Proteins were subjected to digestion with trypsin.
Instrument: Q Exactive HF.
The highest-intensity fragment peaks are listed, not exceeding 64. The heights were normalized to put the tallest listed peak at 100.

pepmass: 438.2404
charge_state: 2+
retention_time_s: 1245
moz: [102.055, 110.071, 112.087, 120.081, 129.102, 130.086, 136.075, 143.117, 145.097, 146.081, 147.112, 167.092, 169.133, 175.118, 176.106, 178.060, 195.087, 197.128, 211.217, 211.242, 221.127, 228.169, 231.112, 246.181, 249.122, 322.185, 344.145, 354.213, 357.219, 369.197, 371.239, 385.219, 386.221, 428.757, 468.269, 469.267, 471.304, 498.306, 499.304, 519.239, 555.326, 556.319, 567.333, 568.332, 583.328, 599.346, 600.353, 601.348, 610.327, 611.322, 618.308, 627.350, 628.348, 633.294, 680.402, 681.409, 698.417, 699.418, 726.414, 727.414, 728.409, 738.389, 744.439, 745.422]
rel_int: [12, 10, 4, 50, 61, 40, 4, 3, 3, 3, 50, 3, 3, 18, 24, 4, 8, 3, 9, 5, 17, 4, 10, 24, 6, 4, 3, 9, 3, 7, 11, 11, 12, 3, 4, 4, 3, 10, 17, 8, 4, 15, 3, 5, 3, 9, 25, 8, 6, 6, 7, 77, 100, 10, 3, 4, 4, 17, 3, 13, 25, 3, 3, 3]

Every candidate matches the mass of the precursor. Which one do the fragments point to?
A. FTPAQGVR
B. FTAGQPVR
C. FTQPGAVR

The answer is FTAGQPVR, option B.

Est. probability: 0.99
Assigned peaks: 175.118 y1, 371.239 y3, 499.304 y4, 556.319 y5, 627.350 y6, 728.409 y7, 249.122 b2, 354.213 y3-17, 610.327 y6-17, 231.112 b2-18, 221.127 a2, 112.087 R-17 immonium, 120.081 F immonium